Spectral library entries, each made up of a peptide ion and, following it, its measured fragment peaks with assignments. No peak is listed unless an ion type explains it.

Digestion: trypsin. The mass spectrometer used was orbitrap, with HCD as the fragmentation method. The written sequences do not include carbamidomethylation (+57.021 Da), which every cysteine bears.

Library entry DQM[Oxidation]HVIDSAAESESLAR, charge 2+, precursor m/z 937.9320
1248.60	999 = y12
905.93	759 = parent-64^2+
1135.53	654 = y11
1347.66	431 = y13
1020.51	424 = y10
627.26	387 = b5
742.88	380 = y14^2+
929.44	374 = parent-18^2+ 13C
528.19	372 = b4
928.94	278 = parent-18^2+
871.91	272 = y16-17^2+
599.26	205 = a5
816.40	205 = y15^2+
791.38	200 = y7
862.42	183 = y8
1013.43	176 = b9
1484.73	166 = y14
244.09	154 = b2
391.13	140 = b3
933.47	136 = y9
Reliability: near certain, 99%

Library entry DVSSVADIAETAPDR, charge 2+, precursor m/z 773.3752
1058.51	999 = y10
759.36	706 = y7
187.11	548 = a2
215.10	434 = b2
987.47	433 = b10
559.28	334 = y5
371.16	333 = b4-18
688.32	323 = y6
387.20	274 = y3
872.45	265 = y8
458.23	200 = y4
1157.57	193 = y11
470.23	184 = b5-18
175.12	169 = y1
1331.64	150 = y13
1244.61	148 = y12
Reliability: near certain, 99%